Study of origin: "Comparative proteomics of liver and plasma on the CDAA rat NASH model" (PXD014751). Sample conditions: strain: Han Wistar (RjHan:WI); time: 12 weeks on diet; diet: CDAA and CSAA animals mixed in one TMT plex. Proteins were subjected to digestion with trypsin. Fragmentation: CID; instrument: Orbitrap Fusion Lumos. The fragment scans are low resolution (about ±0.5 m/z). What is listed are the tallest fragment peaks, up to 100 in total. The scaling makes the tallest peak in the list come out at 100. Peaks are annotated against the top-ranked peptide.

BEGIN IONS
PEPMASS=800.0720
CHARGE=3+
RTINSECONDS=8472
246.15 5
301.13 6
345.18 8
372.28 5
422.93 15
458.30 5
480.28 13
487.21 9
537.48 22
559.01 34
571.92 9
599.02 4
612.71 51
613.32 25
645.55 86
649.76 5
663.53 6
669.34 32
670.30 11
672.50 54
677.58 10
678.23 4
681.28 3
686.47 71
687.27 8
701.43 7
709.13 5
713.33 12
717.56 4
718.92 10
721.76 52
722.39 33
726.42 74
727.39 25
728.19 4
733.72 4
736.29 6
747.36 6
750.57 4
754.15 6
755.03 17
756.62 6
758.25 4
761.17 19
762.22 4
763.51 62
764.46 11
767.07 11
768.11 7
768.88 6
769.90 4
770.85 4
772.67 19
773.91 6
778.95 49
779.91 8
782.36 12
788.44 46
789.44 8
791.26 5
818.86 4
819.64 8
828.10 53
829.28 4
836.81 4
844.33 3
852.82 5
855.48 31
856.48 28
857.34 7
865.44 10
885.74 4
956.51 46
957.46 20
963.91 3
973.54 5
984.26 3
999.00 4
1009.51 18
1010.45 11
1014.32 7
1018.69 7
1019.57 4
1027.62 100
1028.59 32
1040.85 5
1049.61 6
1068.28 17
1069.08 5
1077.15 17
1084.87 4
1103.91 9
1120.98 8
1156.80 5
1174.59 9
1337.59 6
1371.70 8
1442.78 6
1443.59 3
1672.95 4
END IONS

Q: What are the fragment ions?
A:
246.15 y2+ +AR
345.18 y3+ +V
458.30 y4+ +L
669.34 y6+ +PN
726.42 y7+ +G
855.48 y8+ +E
1174.59 y11+ +FAT
663.53 y12++ +C[Trioxidation]
1049.61 y17++
301.13 b1+ +[TMT6plex]-A
372.28 b2+ +A
487.21 b3+ +D
422.93 b4++ +K[TMT6plex]
480.28 b5++ +D
537.48 b6++ +N
612.71 b7++ +C[Trioxidation]
1371.70 b8+ +F
686.47 b8++
1442.78 b9+ +A
721.76 b9++
772.67 b10++ +T
836.81 b11++ +E
865.44 b12++ +G
1077.15 b16++
1009.51 y10-H2O+
763.51 b10-H2O++
828.10 b11-H2O++
1068.28 b16-H2O++
713.33 b9-NH3++ or b9-H2O++
956.51 y9+ or y15++
1027.62 b15++ or y10+
670.30 y6+ M+1
727.39 y7+ M+1
1010.45 y10-H2O+ M+1
1443.59 b9+ M+1

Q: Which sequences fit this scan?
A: [TMT6plex]-AADK[TMT6plex]DNC[Trioxidation]FATEGPNLVAR, very likely

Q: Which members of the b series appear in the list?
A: b1, b2, b3, b4, b5, b6, b7, b8, b9, b10, b11, b12 and b16.

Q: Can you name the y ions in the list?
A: y2, y3, y4, y6, y7, y8, y11, y12 and y17.